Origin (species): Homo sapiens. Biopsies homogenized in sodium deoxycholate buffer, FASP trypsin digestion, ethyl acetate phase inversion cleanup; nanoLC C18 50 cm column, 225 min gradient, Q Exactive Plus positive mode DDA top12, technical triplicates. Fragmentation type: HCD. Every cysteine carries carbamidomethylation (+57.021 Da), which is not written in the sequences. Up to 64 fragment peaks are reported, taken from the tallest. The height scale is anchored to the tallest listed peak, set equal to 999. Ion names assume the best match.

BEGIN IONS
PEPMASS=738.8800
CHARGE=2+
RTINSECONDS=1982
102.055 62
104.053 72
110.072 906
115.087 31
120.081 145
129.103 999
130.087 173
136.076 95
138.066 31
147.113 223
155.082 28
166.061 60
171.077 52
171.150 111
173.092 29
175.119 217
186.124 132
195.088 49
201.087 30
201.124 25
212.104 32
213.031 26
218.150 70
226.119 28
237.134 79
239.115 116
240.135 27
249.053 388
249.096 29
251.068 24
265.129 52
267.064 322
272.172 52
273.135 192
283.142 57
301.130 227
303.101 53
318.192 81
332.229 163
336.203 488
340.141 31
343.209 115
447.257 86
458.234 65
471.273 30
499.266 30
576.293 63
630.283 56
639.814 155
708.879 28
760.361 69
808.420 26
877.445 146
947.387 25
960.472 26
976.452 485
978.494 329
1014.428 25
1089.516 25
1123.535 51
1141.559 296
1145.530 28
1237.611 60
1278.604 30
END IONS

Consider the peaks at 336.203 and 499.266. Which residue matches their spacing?
The two peaks differ by 163.063; this matches tyrosine (Y), residue mass 163.063.

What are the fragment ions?
147.113 is y1, 332.229 is y3, 447.257 is y4, 576.293 is y5, 877.445 is y8, 978.494 is y9, 1141.559 is y10, 1278.604 is y11, 639.814 is y11 2+, 336.203 is b3, 499.266 is b4, 1145.530 is b10, 129.103 is y1-H2O, 130.087 is y1-NH3, 1123.535 is y10-H2O, 318.192 is b3-H2O, 171.150 is a2, 471.273 is a4, 186.124 is internal-GK, 237.134 is internal-VH, 273.135 is internal-HY-CO, 301.130 is internal-HY, 102.055 is immonium E, 104.053 is immonium M, 110.072 is immonium H, 136.076 is immonium Y

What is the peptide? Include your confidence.
VVHYTGMLEDGKK (confidence 99%)